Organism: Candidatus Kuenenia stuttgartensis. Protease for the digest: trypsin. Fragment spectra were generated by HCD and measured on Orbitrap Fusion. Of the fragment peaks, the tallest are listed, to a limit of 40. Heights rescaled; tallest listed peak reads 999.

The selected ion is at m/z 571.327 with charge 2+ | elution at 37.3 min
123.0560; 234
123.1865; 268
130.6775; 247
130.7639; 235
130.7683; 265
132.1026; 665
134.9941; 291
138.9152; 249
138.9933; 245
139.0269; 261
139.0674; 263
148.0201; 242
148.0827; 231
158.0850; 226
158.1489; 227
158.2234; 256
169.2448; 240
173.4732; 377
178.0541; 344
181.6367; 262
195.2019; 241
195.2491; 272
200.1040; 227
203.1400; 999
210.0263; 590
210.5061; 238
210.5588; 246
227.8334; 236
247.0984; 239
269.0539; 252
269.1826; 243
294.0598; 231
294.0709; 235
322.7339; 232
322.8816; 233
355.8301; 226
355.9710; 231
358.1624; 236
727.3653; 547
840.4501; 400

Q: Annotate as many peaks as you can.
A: 132.1026 -> y1 | 203.1400 -> y2 | 200.1040 -> b2 | 727.3653 -> b7 | 840.4501 -> b8 | 358.1624 -> internal LDE

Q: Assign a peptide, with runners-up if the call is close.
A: AQGILDEIVAL
How sure: near certain, 99%
Other possibilities: none in contention